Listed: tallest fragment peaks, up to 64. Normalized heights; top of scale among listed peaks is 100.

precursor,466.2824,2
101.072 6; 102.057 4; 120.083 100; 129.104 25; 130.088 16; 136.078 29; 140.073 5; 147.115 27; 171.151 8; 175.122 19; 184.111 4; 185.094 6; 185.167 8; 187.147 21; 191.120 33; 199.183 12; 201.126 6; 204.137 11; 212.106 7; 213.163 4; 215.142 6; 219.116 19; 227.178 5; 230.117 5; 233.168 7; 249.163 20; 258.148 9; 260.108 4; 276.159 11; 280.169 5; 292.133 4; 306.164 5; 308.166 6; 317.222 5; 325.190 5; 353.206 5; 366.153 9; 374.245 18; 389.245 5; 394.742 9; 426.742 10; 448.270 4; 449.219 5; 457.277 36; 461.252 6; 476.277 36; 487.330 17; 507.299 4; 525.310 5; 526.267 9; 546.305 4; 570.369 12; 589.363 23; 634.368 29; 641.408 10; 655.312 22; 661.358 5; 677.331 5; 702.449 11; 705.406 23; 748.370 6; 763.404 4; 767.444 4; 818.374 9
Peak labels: 476.28 y4, 457.28 prec-H2O^2, 147.12 y1, 129.10 y1-H2O, 589.36 y5, 130.09 y1-NH3, 702.45 y6, 276.16 y2, 258.15 y2-H2O, 212.11 b2-H2O, 101.07 a1, 325.19 b3-H2O, 389.25 y3, 230.12 b2, 525.31 b5-H2O, 102.06 E immonium, 767.44 b7-H2O
Suggested sequence: QTIISLEK [0.99]
Mods: none
Formula: C41H74N10O14
Error: +12.5 ppm
Share of listed intensity explained: 29%
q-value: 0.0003
Taxon: Leuconostoc gelidum
Stretches of unproven order: Q1-T2

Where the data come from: Recorded for this sample: material: bacterial cells; medium: meat simulation medium; time: exponential growth phase. Digest: trypsin. Precursors were fragmented using HCD; instrument: Q Exactive HF-X.